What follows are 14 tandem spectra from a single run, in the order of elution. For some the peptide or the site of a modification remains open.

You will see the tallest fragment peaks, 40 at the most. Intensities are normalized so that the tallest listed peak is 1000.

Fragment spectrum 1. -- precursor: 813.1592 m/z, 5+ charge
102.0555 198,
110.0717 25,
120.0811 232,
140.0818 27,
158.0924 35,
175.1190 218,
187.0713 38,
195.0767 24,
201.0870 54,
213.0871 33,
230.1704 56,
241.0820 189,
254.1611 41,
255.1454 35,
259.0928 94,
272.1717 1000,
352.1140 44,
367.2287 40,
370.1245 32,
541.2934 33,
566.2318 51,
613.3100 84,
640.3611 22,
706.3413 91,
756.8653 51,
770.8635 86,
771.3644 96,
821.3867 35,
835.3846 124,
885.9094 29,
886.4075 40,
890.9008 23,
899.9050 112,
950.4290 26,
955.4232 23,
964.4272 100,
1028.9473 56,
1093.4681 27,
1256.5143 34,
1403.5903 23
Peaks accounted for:
ion	m/z
y1	175.1190
y2	272.1717
b1	367.2287
b3	541.2934
b4	640.3611
b9^2	613.3100
b11^2	706.3413
b12^2	770.8635
b13^2	835.3846
b14^2	899.9050
b15^2	964.4272
b16^2	1028.9473
b17^2	1093.4681
y1-NH3	158.0924
y2-H2O	254.1611
y2-NH3	255.1454
b14-H2O^2	890.9008
b15-H2O^2	955.4232
int(GE)	187.0713
int(EA)	201.0870
int(DP)	213.0871
int(EE-H2O)	241.0820
int(EE)	259.0928
Imm-E	102.0555
Imm-H	110.0717
Imm-F	120.0811
whole tag	230.1704
b12^2 13C	771.3644
Sequence: (tmt)-HSSVQGREN(deam)GEEEEEEEAEFGEEDLFHQQGDPR as its M+2 isotope
Estimated confidence: fairly high

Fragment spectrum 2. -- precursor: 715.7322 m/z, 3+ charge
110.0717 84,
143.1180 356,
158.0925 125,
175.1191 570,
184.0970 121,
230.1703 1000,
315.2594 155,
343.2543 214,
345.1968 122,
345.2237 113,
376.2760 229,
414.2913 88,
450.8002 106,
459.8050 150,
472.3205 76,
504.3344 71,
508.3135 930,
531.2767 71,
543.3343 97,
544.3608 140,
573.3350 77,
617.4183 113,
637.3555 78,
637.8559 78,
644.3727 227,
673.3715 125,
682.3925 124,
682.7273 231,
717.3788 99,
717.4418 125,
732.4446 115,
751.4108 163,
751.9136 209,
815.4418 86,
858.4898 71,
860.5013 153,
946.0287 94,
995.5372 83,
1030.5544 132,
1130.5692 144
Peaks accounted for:
ion	m/z
y1	175.1191
y4	644.3727
y8	1130.5692
b1	343.2543
b2	414.2913
b3	543.3343
b4^2	450.8002
b5^2	508.3135
b7^2	637.3555
b9^2	751.4108
b10^2	815.4418
y1-NH3	158.0925
a1	315.2594
int(AEK(tmt)D)	673.3715
whole tag	230.1703
b7^2 13C	637.8559
b9^2 13C	751.9136
Sequence: (tmt)-IAEK(tmt)DEEIDQLK(succ)R
Estimated confidence: fairly high

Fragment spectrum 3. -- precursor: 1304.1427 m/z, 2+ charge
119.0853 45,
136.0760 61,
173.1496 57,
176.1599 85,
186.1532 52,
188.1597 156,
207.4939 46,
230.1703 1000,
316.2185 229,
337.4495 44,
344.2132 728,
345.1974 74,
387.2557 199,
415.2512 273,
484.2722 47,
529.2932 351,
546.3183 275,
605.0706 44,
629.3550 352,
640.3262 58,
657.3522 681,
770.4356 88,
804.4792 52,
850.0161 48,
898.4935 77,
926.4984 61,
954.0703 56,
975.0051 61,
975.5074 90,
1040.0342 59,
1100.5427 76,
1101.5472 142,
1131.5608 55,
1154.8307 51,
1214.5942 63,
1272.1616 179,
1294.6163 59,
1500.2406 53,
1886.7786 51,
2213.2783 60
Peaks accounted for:
ion	m/z
y7	1131.5608
y8	1294.6163
b1	344.2132
b2	415.2512
b3	529.2932
b4	657.3522
b5	770.4356
b6	898.4935
b9	1214.5942
b13^2	975.0051
b4-NH3	640.3262
a1	316.2185
a2	387.2557
a4	629.3550
Imm-Y	136.0760
whole tag	230.1703
b13^2 13C	975.5074
Sequence: (tmt)-NANQIQSDNVYK(tmt)DEYNSF
Estimated confidence: high

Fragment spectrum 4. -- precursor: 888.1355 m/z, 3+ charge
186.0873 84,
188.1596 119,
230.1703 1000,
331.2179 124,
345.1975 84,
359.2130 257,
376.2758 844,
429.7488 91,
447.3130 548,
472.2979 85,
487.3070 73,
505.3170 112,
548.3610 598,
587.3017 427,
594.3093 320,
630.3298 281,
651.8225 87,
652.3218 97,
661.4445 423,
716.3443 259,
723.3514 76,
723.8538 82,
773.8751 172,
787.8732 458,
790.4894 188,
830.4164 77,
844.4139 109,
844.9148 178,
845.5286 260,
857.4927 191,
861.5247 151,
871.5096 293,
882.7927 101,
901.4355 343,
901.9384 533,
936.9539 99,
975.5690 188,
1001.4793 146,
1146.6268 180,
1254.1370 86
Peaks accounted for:
ion	m/z
y1	376.2758
y2	447.3130
y3	548.3610
y4	661.4445
y5	790.4894
y6	861.5247
y7	975.5690
b1	359.2130
b2	472.2979
b5^2	429.7488
b8^2	587.3017
b9^2	651.8225
b10^2	716.3443
b11^2	787.8732
b12^2	844.4139
b13^2	901.4355
b14^2	936.9539
b15^2	1001.4793
a1	331.2179
int(NA)	186.0873
whole tag	230.1703
b9^2 13C	652.3218
b12^2 13C	844.9148
b13^2 13C	901.9384
Sequence: (tmt)-ELTERAEDEEE(me)INAELTAK(tmt)
Estimated confidence: low
Runners-up: (tmt)-ELTERAEDEE(me)EINAELTAK(tmt), very low
Same sequence; the site is what is uncertain.

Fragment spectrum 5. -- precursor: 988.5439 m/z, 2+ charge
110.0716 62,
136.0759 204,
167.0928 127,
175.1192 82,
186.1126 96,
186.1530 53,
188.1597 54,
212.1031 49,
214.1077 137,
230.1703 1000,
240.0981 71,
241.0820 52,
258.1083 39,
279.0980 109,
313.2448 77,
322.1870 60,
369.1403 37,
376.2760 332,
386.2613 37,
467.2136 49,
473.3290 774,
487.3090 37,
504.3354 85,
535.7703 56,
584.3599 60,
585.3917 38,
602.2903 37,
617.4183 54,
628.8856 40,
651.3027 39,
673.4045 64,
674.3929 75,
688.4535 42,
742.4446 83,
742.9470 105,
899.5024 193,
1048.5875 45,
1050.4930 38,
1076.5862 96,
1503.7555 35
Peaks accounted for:
ion	m/z
y1	376.2760
y2	473.3290
y4	673.4045
y6	899.5024
b6	1076.5862
y3-H2O	584.3599
a6	1048.5875
Imm-Y	136.0759
whole tag	230.1703
Sequence: (tmt)-IYDLNK(succ)PEAEPK(tmt) as its M+1 isotope
Estimated confidence: low

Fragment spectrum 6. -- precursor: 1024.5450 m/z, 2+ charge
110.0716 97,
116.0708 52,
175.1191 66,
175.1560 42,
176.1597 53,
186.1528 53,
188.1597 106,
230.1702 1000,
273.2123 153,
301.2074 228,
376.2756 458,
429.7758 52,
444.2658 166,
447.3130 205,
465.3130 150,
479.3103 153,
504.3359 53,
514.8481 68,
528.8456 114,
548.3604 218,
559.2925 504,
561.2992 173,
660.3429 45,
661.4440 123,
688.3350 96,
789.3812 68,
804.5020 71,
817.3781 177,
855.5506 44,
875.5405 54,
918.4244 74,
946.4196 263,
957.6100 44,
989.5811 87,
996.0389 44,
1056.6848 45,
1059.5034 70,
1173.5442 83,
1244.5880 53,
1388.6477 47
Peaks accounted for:
ion	m/z
y1	376.2756
y2	447.3130
y3	548.3604
y4	661.4440
y5	804.5020
y6	875.5405
y7	989.5811
b1	301.2074
b2	444.2658
b3	559.2925
b4	688.3350
b5	817.3781
b6	946.4196
b7	1059.5034
b8	1173.5442
b9	1244.5880
a1	273.2123
a4	660.3429
a5	789.3812
a6	918.4244
whole tag	230.1702
Sequence: (tmt)-AE(me)DEEEINAE(me)LTAK(tmt)
Estimated confidence: fairly high

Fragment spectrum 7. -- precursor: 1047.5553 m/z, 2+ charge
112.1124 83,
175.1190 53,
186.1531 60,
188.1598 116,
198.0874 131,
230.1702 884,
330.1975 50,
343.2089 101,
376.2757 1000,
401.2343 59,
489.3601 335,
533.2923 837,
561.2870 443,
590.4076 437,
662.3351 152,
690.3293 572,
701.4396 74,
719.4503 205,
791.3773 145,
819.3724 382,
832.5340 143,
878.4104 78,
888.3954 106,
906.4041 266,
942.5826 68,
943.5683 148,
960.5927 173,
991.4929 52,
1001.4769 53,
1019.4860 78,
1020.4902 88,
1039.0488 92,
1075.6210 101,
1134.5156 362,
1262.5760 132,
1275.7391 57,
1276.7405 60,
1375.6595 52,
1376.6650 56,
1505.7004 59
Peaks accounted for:
ion	m/z
y1	376.2757
y2	489.3601
y3	590.4076
y4	719.4503
y5	832.5340
y6	960.5927
y7	1075.6210
y9	1275.7391
b3	561.2870
b4	690.3293
b5	819.3724
b6	906.4041
b7	1019.4860
b8	1134.5156
b9	1262.5760
b10	1375.6595
y4-H2O	701.4396
y6-H2O	942.5826
y6-NH3	943.5683
b6-H2O	888.3954
b7-H2O	1001.4769
a3	533.2923
a4	662.3351
a5	791.3773
a6	878.4104
a7	991.4929
parent-NH3^2	1039.0488
whole tag	230.1702
b7 13C	1020.4902
y9 13C	1276.7405
b10 13C	1376.6650
Sequence: (tmt)-N(-nh3)AYEESLDQLETLK(tmt)
Estimated confidence: medium

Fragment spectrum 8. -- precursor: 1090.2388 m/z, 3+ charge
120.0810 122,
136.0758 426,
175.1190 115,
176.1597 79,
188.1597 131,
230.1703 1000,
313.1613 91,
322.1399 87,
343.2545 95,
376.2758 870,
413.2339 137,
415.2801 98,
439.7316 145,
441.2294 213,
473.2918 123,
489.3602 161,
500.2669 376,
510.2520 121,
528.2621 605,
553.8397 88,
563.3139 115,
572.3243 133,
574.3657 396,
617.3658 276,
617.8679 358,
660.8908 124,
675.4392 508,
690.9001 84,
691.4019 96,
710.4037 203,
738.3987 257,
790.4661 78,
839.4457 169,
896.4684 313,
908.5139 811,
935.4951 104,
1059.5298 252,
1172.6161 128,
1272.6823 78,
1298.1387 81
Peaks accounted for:
ion	m/z
y1	376.2758
y2	489.3602
y3	675.4392
y4	790.4661
y5^2	574.3657
b3	441.2294
b4	528.2621
b6	738.3987
b7	839.4457
b8	896.4684
b9	1059.5298
b10	1172.6161
b4-H2O	510.2520
a3	413.2339
a4	500.2669
a6	710.4037
int(TGY)	322.1399
int(DK(tmt))	473.2918
Imm-Y	136.0758
whole tag	230.1703
Sequence: (tmt)-D(-h2o)GGSPITGYLVEYQEEGDK(tmt)DWIK(tmt)
Estimated confidence: fairly high

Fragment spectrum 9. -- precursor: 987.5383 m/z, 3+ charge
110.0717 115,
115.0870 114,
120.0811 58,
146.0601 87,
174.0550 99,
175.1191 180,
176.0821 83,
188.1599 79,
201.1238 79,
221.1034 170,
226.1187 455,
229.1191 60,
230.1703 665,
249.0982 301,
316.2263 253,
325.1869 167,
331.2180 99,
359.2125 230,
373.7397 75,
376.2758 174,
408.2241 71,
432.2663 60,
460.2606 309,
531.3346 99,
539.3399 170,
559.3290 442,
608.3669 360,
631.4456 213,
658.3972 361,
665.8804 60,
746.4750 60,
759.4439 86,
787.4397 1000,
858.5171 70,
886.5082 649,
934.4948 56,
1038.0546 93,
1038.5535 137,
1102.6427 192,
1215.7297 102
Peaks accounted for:
ion	m/z
y1	175.1191
y3	631.4456
y3^2	316.2263
y4	746.4750
y4^2	373.7397
y8	1102.6427
y9	1215.7297
y9^2	608.3669
y10^2	665.8804
y16^2	1038.0546
b1	359.2125
b2	460.2606
b3	559.3290
b4	658.3972
b5	787.4397
b6	886.5082
a1	331.2180
a2	432.2663
a3	531.3346
a5	759.4439
a6	858.5171
int(TV)	201.1238
int(PQ)	226.1187
int(VE)	229.1191
int(VPQ)	325.1869
whole tag	230.1703
y16^2 13C	1038.5535
Sequence: (tmt)-ETVVEVPQVTW(kyn)EDIGGLEDVK(tmt)R
Estimated confidence: medium

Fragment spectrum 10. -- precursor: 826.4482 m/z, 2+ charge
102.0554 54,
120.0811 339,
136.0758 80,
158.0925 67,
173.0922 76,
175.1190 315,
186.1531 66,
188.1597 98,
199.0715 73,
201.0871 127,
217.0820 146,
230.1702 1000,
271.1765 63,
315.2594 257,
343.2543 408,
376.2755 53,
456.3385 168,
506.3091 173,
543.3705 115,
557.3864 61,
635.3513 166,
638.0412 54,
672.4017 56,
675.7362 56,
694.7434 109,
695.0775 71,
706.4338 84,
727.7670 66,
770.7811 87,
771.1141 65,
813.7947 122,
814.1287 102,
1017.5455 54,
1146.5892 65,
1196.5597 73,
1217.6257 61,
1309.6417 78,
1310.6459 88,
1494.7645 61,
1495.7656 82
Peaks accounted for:
ion	m/z
y1	175.1190
y4	506.3091
y5	635.3513
y10	1196.5597
y11	1309.6417
b1	343.2543
b2	456.3385
b3	543.3705
b4	706.4338
b7	1017.5455
b8	1146.5892
b9	1217.6257
y1-NH3	158.0925
y2-NH3	271.1765
a1	315.2594
int(EA-CO)	173.0922
int(EA)	201.0871
Imm-E	102.0554
Imm-F	120.0811
Imm-Y	136.0758
whole tag	230.1702
y11 13C	1310.6459
Sequence: (tmt)-LLSYVD(-h2o)DEAFIR
Estimated confidence: low
Runners-up: (tmt)-LLSYVDD(-h2o)EAFIR, low
Same sequence; the site is what is uncertain.

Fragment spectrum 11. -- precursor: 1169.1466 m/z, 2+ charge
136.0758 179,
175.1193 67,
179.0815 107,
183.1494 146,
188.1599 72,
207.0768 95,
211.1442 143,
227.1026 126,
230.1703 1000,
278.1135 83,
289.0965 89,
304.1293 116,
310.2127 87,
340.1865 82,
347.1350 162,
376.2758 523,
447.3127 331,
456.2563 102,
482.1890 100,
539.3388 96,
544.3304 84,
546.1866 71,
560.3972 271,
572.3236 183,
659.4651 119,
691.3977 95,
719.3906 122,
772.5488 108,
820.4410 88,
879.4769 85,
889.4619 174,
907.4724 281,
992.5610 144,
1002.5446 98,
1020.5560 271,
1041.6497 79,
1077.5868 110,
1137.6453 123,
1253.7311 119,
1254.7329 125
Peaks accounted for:
ion	m/z
y1	376.2758
y2	447.3127
y3	560.3972
y4	659.4651
y5	772.5488
b2	572.3236
b3	719.3906
b4	820.4410
b5	907.4724
b6	1020.5560
y8-CH4SO	1041.6497
y10-CH4SO	1253.7311
b6-H2O	1002.5446
a2	544.3304
a3	691.3977
a5	879.4769
a6	992.5610
int(IP-CO)	183.1494
int(IP)	211.1442
int(PDAM(ox)D)	546.1866
whole tag	230.1703
y10-CH4SO 13C	1254.7329
Sequence: (tmt)-NK(succ)FTSIPDAM(ox)DIVLAK(tmt)
Estimated confidence: medium
Runners-up: (tmt)-NK(succ)FTSIP(ox)DAMDIVLAK(tmt), very low
Same sequence; the site is what is uncertain.

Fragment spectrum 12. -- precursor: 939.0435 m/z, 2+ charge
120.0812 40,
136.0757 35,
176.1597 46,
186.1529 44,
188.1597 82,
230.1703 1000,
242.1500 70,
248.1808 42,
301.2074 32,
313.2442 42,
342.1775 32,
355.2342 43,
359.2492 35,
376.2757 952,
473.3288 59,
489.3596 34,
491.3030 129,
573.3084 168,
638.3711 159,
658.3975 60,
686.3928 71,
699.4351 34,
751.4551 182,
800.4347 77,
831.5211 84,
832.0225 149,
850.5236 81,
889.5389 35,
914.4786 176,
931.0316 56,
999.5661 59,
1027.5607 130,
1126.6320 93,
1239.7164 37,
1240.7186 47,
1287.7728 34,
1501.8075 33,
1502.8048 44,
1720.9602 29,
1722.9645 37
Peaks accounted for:
ion	m/z
y1	376.2757
y2	491.3030
y3	638.3711
y4	751.4551
y5	850.5236
b2	573.3084
b3	686.3928
b4	800.4347
b5	914.4786
b6	1027.5607
b7	1126.6320
b8	1239.7164
b10	1501.8075
y1-NH3	359.2492
a3	658.3975
a6	999.5661
int(LNN)	342.1775
Imm-F	120.0812
whole tag	230.1703
b8 13C	1240.7186
b10 13C	1502.8048
Sequence: (tmt)-DK(succ)LNNLVLFDK(tmt)
Estimated confidence: fairly high

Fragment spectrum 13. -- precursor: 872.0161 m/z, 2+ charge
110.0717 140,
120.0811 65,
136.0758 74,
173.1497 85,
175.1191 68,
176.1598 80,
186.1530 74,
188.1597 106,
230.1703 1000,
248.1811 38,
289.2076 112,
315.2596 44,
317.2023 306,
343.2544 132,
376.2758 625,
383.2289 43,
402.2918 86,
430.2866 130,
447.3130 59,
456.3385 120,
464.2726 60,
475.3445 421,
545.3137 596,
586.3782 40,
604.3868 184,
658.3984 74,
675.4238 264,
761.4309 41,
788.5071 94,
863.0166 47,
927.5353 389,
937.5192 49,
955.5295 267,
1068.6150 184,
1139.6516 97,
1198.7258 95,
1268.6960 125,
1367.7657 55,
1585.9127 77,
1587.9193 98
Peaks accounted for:
ion	m/z
y1	376.2758
y2	475.3445
y3	604.3868
y4	675.4238
y5	788.5071
y9	1198.7258
b1	317.2023
b2	430.2866
b3	545.3137
b4	658.3984
b7	955.5295
b8	1068.6150
b9	1139.6516
b10	1268.6960
b11	1367.7657
y3-H2O	586.3782
b7-H2O	937.5192
a1	289.2076
a2	402.2918
a7	927.5353
parent-H2O^2	863.0166
whole tag	230.1703
Sequence: (tmt)-SLDLD(-h2o)SIIAEVK(tmt)
Estimated confidence: medium
Runners-up: (tmt)-SLDLDS(-h2o)IIAEVK(tmt), very low
Same sequence; the site is what is uncertain.

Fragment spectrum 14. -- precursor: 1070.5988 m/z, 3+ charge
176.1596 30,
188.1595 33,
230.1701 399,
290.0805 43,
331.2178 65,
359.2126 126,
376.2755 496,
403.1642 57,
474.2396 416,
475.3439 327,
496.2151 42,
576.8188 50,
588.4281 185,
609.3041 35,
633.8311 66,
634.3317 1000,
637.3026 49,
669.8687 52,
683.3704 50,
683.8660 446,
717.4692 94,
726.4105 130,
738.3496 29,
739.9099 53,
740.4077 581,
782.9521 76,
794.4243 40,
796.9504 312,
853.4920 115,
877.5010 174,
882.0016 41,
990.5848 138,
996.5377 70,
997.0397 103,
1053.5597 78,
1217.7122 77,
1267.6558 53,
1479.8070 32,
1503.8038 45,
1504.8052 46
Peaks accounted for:
ion	m/z
y1	376.2755
y2	475.3439
y3	588.4281
y4	717.4692
y5	877.5010
y6	990.5848
y9	1217.7122
y13	1503.8038
b1	359.2126
b2	474.2396
b3	637.3026
b4	738.3496
b6^2	576.8188
b7	1267.6558
b7^2	634.3317
b8^2	683.8660
b9	1479.8070
b9^2	740.4077
b10^2	796.9504
b11^2	853.4920
b12^2	882.0016
b15^2	996.5377
b17^2	1053.5597
a1	331.2178
a3	609.3041
int(C(cam)E)	290.0805
int(LC(cam)E)	403.1642
whole tag	230.1701
b15^2 13C	997.0397
y13 13C	1504.8052
Sequence: (tmt)-EDYTGK(tmt)DVLILGGGDGGILC(cam)EIVK(tmt) as its M+1 isotope
Estimated confidence: high

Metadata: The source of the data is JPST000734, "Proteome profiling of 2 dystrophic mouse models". Source species: Mus musculus. Conditions of this sample: strain: C57BL/6 background; material: tibialis anterior muscle; health: mixed: healthy and Duchenne muscular dystrophy models; time: 16 weeks of age; multiplexed genotypes: wild type, mdx, mdx52 (3 mice each); fraction: IEF fraction 19. Protease: trypsin. The mass spectrometer used was Q Exactive, with HCD as the fragmentation method.